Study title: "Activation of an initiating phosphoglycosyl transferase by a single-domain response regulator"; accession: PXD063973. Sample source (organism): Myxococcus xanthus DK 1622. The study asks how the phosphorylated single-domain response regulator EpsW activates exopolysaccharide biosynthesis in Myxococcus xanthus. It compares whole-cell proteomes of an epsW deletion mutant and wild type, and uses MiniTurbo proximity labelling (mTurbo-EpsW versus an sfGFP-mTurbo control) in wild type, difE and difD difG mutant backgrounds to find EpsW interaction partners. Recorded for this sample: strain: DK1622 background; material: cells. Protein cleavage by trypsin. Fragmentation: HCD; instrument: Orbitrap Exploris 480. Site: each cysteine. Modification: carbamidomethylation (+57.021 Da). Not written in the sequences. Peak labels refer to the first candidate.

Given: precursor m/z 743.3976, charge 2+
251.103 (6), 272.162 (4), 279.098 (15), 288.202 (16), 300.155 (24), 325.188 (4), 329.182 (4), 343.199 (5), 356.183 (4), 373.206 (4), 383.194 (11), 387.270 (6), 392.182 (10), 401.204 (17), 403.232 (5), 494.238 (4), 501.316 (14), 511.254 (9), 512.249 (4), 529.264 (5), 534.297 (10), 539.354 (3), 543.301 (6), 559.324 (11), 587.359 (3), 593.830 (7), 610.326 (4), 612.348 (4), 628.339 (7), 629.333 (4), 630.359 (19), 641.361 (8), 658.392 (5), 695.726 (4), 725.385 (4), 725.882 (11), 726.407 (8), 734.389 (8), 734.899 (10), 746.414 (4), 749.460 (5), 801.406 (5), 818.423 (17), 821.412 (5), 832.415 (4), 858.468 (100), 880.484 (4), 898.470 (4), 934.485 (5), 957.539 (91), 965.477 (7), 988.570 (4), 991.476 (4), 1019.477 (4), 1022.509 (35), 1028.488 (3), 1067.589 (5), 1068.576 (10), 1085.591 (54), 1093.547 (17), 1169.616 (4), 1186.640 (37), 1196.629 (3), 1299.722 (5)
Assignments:
m/z 288.202: y2
m/z 387.270: y3
m/z 501.316: y4
m/z 630.359: y5
m/z 858.468: y7
m/z 957.539: y8
m/z 1085.591: y9
m/z 543.301: y9^2
m/z 1186.640: y10
m/z 593.830: y10^2
m/z 1299.722: y11
m/z 300.155: b3
m/z 401.204: b4
m/z 529.264: b5
m/z 628.339: b6
m/z 612.348: y5-18
m/z 726.407: y6-17
m/z 1067.589: y9-18
m/z 1068.576: y9-17
m/z 534.297: y9-18^2
m/z 1169.616: y10-17
m/z 641.361: y11-18^2
m/z 383.194: b4-18
m/z 511.254: b5-18
m/z 610.326: b6-18
m/z 272.162: a3
m/z 373.206: a4
m/z 734.389: p-18^2
m/z 734.899: p-17^2
m/z 325.188: int(LTQ-18)
m/z 329.182: int(TQV)
m/z 343.199: int(LTQ)
Peptide candidates:
1. GELTQVDLENVLR, 0.99
Elemental formula: C63H108N18O23
Monoisotopic mass: 1484.7835 Da
Matched intensity: 70%
Cleavages seen: 9 of 12
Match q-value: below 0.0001
Organism: Myxococcus xanthus
Observed mass: 1484.781 Da